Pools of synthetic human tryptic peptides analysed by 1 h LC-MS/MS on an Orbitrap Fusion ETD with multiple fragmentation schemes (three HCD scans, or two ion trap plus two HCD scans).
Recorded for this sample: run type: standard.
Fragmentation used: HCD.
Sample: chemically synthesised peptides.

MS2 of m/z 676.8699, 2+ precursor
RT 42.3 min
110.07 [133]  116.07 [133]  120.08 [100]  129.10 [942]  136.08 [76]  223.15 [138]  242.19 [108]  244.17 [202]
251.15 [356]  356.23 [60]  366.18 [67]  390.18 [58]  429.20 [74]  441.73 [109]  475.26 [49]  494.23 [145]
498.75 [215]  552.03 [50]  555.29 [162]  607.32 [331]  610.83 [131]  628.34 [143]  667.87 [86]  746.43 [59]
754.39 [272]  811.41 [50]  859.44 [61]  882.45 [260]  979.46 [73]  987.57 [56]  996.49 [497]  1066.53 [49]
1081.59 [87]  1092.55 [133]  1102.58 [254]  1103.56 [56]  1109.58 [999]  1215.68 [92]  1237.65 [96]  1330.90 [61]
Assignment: HLDQIFQNLKP, 99%
Chemical formula: C62H97N17O17
Calculated monoisotopic mass: 1351.7248 Da
Mass error: +0.3 ppm
Explained intensity: 76%
Precursor neutral mass: 1351.725 Da
Peak labels:
110.07 [133] [H immonium]  116.07 [133] [y1]  120.08 [100] [F immonium]  129.10 [942] [n/a]  136.08 [76] [n/a]  223.15 [138] [a2]  242.19 [108] [LK internal]  244.17 [202] [y2]
251.15 [356] [b2]  356.23 [60] [NLK internal]  366.18 [67] [b3]  390.18 [58] [FQN internal]  429.20 [74] [n/a]  441.73 [109] [b7 2+]  475.26 [49] [n/a]  494.23 [145] [b4]
498.75 [215] [b8 2+]  552.03 [50] [n/a]  555.29 [162] [b9 2+]  607.32 [331] [b5]  610.83 [131] [b10-NH3 2+]  628.34 [143] [n/a]  667.87 [86] [p-H2O 2+]  746.43 [59] [y6]
754.39 [272] [b6]  811.41 [50] [n/a]  859.44 [61] [n/a]  882.45 [260] [b7]  979.46 [73] [b8-NH3]  987.57 [56] [y8]  996.49 [497] [b8]  1066.53 [49] [n/a]
1081.59 [87] [a9]  1092.55 [133] [b9-NH3]  1102.58 [254] [y9]  1103.56 [56] [n/a]  1109.58 [999] [b9]  1215.68 [92] [y10]  1237.65 [96] [n/a]  1330.90 [61] [n/a]